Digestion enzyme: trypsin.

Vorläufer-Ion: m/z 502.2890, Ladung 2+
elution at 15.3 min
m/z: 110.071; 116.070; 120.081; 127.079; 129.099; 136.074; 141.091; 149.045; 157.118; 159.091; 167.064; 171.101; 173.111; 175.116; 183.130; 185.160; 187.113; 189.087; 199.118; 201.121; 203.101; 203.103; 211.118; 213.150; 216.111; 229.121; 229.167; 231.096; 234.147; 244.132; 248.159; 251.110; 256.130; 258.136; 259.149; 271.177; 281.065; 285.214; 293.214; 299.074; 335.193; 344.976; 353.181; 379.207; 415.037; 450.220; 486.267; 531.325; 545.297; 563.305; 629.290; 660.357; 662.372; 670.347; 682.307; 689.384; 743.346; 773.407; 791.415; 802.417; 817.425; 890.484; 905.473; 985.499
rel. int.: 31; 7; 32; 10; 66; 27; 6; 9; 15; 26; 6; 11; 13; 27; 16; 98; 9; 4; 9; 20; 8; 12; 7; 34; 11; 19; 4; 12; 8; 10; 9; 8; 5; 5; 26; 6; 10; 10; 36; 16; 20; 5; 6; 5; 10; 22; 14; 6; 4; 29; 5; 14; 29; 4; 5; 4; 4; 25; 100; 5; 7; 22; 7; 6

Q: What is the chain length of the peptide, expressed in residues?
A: Residue count: 9.

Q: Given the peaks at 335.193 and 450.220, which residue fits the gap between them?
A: The interval measures 115.027 and matches aspartate (D), residue mass 115.027.

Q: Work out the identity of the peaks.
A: 248.159 [y2], 335.193 [y3], 450.220 [y4], 563.305 [y5], 662.372 [y6], 791.415 [y7], 890.484 [y8], 545.297 [y5-H2O], 773.407 [y7-H2O]

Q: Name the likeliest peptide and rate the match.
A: LVEVIDSTK
Assignment confidence: high, 99%
Alternative assignments: none close

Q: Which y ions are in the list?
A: y2, y3, y4, y5, y6, y7 and y8.